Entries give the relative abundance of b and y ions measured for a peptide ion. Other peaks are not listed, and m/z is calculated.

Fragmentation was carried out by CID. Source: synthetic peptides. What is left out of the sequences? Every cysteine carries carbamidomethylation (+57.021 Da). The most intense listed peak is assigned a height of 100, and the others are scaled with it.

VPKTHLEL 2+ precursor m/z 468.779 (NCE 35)
132.1019[1%] [y1],
197.1284[7%] [b2],
256.1474[1%] [y4^2],
261.1445[2%] [y2],
282.1686[1%] [b5^2],
325.2234[3%] [b3],
338.7107[2%] [b6^2],
370.7187[11%] [y6^2],
374.2286[3%] [y3],
403.2320[59%] [b7^2],
419.2451[100%] [y7^2],
426.2711[2%] [b4],
511.2875[2%] [y4],
563.3300[6%] [b5],
612.3351[4%] [y5],
676.4141[14%] [b6],
740.4301[13%] [y6],
805.4567[2%] [b7],
837.4828[12%] [y7]

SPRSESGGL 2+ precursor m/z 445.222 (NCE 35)
132.1019[14%] [y1],
185.0921[2%] [b2],
189.1234[37%] [y2],
246.1448[15%] [y3],
279.1375[1%] [b5^2],
322.6536[1%] [b6^2],
333.1768[25%] [y4],
341.1932[13%] [b3],
351.1643[2%] [b7^2],
353.1799[3%] [y7^2],
379.6750[41%] [b8^2],
401.7063[14%] [y8^2],
428.2252[18%] [b4],
462.2195[1%] [y5],
549.2515[9%] [y6],
557.2678[48%] [b5],
644.2998[46%] [b6],
701.3213[64%] [b7],
705.3526[8%] [y7],
758.3428[100%] [b8],
802.4053[1%] [y8]

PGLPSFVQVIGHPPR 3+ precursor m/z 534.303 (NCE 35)
155.0815[4%] [b2],
175.1190[1%] [y1],
185.1159[1%] [y3^2],
253.6453[1%] [y4^2],
268.1656[17%] [b3],
272.1717[1%] [y2],
282.1561[1%] [y5^2],
338.6981[1%] [y6^2],
365.2183[1%] [b4],
369.2245[14%] [y3],
388.2323[1%] [y7^2],
452.2504[1%] [b5],
452.2616[1%] [y8^2],
506.2834[6%] [y4],
563.3049[6%] [y5],
575.3300[3%] [y10^2],
599.3188[2%] [b6],
616.8430[7%] [b12^2],
618.8460[6%] [y11^2],
665.3693[1%] [b13^2],
667.3724[100%] [y12^2],
676.3889[5%] [y6],
698.3872[1%] [b7],
723.9144[12%] [y13^2],
752.4252[20%] [y14^2],
775.4573[2%] [y7],
826.4457[3%] [b8],
903.5159[2%] [y8],
925.5142[3%] [b9],
1002.5844[1%] [y9],
1038.5983[1%] [b10],
1095.6198[1%] [b11],
1232.6786[1%] [b12]

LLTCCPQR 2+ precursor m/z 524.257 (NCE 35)
175.1190[5%] [y1],
227.1754[22%] [b2],
280.6341[1%] [y4^2],
303.1775[1%] [y2],
328.2231[9%] [b3],
360.6494[4%] [y5^2],
400.2303[22%] [y3],
411.1733[82%] [y6^2],
467.7153[17%] [y7^2],
488.2537[6%] [b4],
560.2609[30%] [y4],
648.2844[6%] [b5],
720.2916[29%] [y5],
745.3372[1%] [b6],
821.3393[100%] [y6],
873.3958[6%] [b7],
934.4233[2%] [y7]

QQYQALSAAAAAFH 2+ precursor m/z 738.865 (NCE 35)
257.1244[6%] [b2],
303.1452[25%] [y2],
374.1823[45%] [y3],
420.1878[15%] [b3],
445.2194[44%] [y4],
516.2565[69%] [y5],
529.2749[6%] [y11^2],
548.2463[8%] [b4],
587.2936[66%] [y6],
610.8066[26%] [y12^2],
619.2834[8%] [b5],
658.3307[57%] [y7],
674.8359[3%] [y13^2],
732.3675[5%] [b6],
745.3628[100%] [y8],
819.3995[7%] [b7],
858.4468[88%] [y9],
890.4366[7%] [b8],
929.4839[83%] [y10],
961.4738[16%] [b9],
1032.5109[11%] [b10],
1057.5425[30%] [y11],
1103.5480[11%] [b11],
1174.5851[7%] [b12],
1220.6058[43%] [y12],
1321.6536[5%] [b13]

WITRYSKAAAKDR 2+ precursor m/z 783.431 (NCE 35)
290.1459[2%] [y2],
300.1707[2%] [b2],
401.2183[4%] [b3],
404.2110[2%] [b6^2],
418.2408[2%] [y3],
489.2780[3%] [y4],
539.2957[2%] [b9^2],
557.3195[11%] [b4],
560.3151[8%] [y5],
574.8142[4%] [b10^2],
583.3254[3%] [y10^2],
631.3522[12%] [y6],
633.8493[1%] [y11^2],
638.8617[13%] [b11^2],
690.3913[4%] [y12^2],
696.3751[2%] [b12^2],
759.4471[10%] [y7],
807.4148[4%] [b6],
846.4792[11%] [y8],
935.5098[7%] [b7],
1006.5469[3%] [b8],
1009.5425[24%] [y9],
1077.5840[9%] [b9],
1148.6211[10%] [b10],
1165.6437[2%] [y10],
1276.7161[13%] [b11],
1391.7430[100%] [b12]